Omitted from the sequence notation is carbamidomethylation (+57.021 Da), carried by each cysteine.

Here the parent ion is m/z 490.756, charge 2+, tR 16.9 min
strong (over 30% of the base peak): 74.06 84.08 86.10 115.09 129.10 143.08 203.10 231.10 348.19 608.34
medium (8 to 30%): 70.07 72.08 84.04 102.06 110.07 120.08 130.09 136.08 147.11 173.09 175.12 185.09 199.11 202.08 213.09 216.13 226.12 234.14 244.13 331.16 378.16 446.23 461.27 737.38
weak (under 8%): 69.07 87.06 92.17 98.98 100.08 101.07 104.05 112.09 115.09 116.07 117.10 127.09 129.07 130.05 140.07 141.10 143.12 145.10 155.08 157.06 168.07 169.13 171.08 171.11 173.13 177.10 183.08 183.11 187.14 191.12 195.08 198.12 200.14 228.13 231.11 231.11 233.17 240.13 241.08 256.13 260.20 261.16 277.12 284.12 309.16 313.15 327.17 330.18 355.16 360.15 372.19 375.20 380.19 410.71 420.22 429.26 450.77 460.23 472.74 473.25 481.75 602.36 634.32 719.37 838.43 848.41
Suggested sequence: AATEFINSK, probability 0.99
Backbone bonds with an ion: 7 of 8; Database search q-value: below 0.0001; From protein: Exported protein (VSAL_I0373, B6ELJ6); Species: Aliivibrio salmonicida
Peak annotations:
imm T 74.06
imm E-H2O 84.04
imm K-NH3 84.08
imm L/I 86.10
imm N 87.06
imm E 102.06
a(2) 115.09
imm F 120.08
y(1)-H2O 129.10
y(1)-NH3 130.09
b(2) 143.08
internal-AT-CO 145.10
y(1) 147.11
internal-AT-H2O 155.08
internal-AT 173.09
internal-IN-CO 200.14
internal-NS 202.08
internal-TE-CO 203.10
internal-TE-H2O 213.09
a(3) 216.13
b(3)-H2O 226.12
internal-IN 228.13
internal-TE 231.10
internal-FI-CO 233.17
y(2) 234.14
b(3) 244.13
internal-FI 261.16
internal-EF 277.12
y(3)-H2O 330.18
y(3)-NH3 331.16
y(3) 348.19
b(4)-H2O 355.16
internal-TEF-H2O 360.15
internal-FIN 375.20
internal-TEF 378.16
y(7)-H2O++ 410.71
y(8)-H2O++ 446.23
y(4) 461.27
parent-H2O++ 481.75
y(5) 608.34
y(6)-H2O 719.37
y(6) 737.38
y(7) 838.43

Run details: The sample derives from Aliivibrio salmonicida LFI1238. Recorded for this sample: strain: LFI1238; medium: minimal medium with 1% beta-chitin as sole carbon source; time: mid-exponential phase. Proteolysis: trypsin. Fragmentation by HCD; spectra measured on Q Exactive.